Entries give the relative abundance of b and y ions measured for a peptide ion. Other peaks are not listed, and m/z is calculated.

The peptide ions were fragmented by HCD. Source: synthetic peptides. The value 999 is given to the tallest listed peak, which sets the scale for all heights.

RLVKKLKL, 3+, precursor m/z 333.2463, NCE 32
132.1019 ... 310 = y1
260.1969 ... 669 = y2
270.1924 ... 999 = b2
313.2290 ... 140 = b5 2+
369.2609 ... 500 = b3
369.7711 ... 230 = b6 2+
373.2809 ... 190 = y3
433.8185 ... 60 = b7 2+
497.3558 ... 549 = b4
501.3759 ... 210 = y4
625.4508 ... 430 = b5
629.4709 ... 60 = y5
738.5349 ... 150 = b6

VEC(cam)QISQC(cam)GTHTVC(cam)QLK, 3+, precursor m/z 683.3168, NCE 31
147.1128 ... 120 = y1
229.1183 ... 370 = b2
260.1969 ... 80 = y2
388.2554 ... 20 = y3
389.1489 ... 190 = b3
443.2342 ... 20 = y7 2+
517.2075 ... 100 = b4
522.2687 ... 50 = y9 2+
548.2861 ... 220 = y4
602.2841 ... 260 = y10 2+
630.2916 ... 20 = b5
647.3545 ... 100 = y5
666.3134 ... 110 = y11 2+
709.8294 ... 999 = y12 2+
748.4022 ... 130 = y6
766.3714 ... 539 = y13 2+
830.4007 ... 180 = y14 2+
885.4611 ... 140 = y7
910.4160 ... 400 = y15 2+
974.9373 ... 60 = y16 2+
986.5088 ... 20 = y8
1043.5303 ... 130 = y9
1203.5609 ... 130 = y10
1331.6195 ... 20 = y11
1418.6515 ... 100 = y12
1531.7356 ... 30 = y13

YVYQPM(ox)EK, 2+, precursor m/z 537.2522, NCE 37
147.1128 ... 25 = y1
263.1390 ... 187 = b2
276.1554 ... 50 = y2
423.1908 ... 62 = y3
520.2436 ... 999 = y4
648.3021 ... 12 = y5
811.3655 ... 150 = y6
910.4339 ... 25 = y7